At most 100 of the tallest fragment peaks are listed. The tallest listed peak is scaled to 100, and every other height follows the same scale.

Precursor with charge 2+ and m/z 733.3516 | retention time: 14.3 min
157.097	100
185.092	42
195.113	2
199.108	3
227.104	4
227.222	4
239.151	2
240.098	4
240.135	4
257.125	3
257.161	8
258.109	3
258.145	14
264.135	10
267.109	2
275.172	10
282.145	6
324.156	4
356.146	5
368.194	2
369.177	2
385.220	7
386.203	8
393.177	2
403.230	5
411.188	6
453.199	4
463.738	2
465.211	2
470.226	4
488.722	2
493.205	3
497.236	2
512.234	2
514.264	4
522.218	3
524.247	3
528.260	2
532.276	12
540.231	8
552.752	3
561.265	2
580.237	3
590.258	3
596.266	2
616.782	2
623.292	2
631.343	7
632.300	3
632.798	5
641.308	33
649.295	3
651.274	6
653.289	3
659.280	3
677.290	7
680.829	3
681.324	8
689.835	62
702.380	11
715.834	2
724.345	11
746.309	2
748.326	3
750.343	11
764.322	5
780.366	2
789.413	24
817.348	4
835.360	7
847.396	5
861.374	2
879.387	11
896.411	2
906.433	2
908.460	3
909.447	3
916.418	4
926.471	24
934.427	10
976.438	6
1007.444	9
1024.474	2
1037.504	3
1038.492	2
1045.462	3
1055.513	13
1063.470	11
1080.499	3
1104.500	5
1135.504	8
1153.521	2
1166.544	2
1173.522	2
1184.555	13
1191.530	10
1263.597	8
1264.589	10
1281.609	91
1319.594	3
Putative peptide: SPPEEHSAVEQQK 0.99
Mods: none; Elemental formula: C61H96N18O24; Mass error: +2.8 ppm; Share of listed intensity explained: 86%; Cleavages seen: 12 of 12; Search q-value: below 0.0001; Protein's organism: Danio rerio
Assignments: 275.17: y2, 403.23: y3, 532.28: y4, 631.34: y5, 702.38: y6, 789.41: y7, 926.47: y8, 463.74: y8 2+, 1055.51: y9, 528.26: y9 2+, 1184.56: y10, 1281.61: y11, 641.31: y11 2+, 689.84: y12 2+, 185.09: b2, 282.15: b3, 411.19: b4, 540.23: b5, 677.29: b6, 764.32: b7, 835.36: b8, 934.43: b9, 1063.47: b10, 1191.53: b11, 596.27: b11 2+, 1319.59: b12, 257.16: y2-H2O, 258.15: y2-NH3, 385.22: y3-H2O, 386.20: y3-NH3, 514.26: y4-H2O, 908.46: y8-H2O, 909.45: y8-NH3, 1037.50: y9-H2O, 1038.49: y9-NH3, 1166.54: y10-H2O, 1263.60: y11-H2O, 1264.59: y11-NH3, 632.30: y11-H2O 2+, 632.80: y11-NH3 2+, 680.83: y12-H2O 2+, 681.32: y12-NH3 2+, 264.14: b3-H2O, 393.18: b4-H2O, 522.22: b5-H2O, 659.28: b6-H2O, 746.31: b7-H2O, 817.35: b8-H2O, 916.42: b9-H2O, 1045.46: b10-H2O, 1173.52: b11-H2O, 157.10: a2, 512.23: a5, 649.30: a6, 906.43: a9, 724.35: prec-H2O 2+, 195.11: int PP, 199.11: int PE-CO, 227.10: int PE, 240.10: int EQ-H2O, 257.13: int QQ, 258.11: int EQ, 267.11: int EH, 324.16: int PPE, 356.15: int PEE, 453.20: int PPEE, 493.21: int PEEH, 580.24: int PEEHS, 590.26: int PPEEH, 651.27: int PEEHSA

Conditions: Species of origin: Danio rerio. The peptides come from proteins digested with trypsin. Fragmentation was done with HCD.